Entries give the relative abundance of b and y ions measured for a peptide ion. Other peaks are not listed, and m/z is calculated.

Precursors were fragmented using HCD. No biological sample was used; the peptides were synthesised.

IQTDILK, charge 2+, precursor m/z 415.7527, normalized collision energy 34
147.11; 100 = y1
242.15; 28 = b2
260.20; 98 = y2
295.18; 3 = y5 2+
373.28; 35 = y3
458.22; 28 = b4
488.31; 15 = y4
571.31; 4 = b5
589.36; 74 = y5
717.41; 43 = y6

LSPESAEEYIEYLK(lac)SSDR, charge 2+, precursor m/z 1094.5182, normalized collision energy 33
175.12; 41 = y1
201.12; 12 = b2
290.15; 11 = y2
298.18; 9 = b3
377.18; 12 = y3
464.21; 36 = y4
664.33; 20 = y5
777.41; 39 = y6
940.47; 52 = y7
994.46; 14 = y16 2+
1069.52; 100 = y8
1182.60; 84 = y9
1345.66; 87 = y10
1474.71; 65 = y11
1603.75; 47 = y12
1674.79; 21 = y13
1761.82; 33 = y14
1890.86; 9 = y15

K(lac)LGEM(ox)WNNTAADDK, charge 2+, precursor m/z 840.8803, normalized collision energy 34
147.11; 100 = y1
262.14; 78 = y2
314.21; 39 = b2
371.23; 26 = b3
377.17; 29 = y3
448.20; 30 = y4
519.24; 45 = y5
620.29; 43 = y6
647.31; 21 = b5
848.37; 39 = y8
1034.45; 40 = y9
1181.49; 23 = y10
1367.55; 59 = y12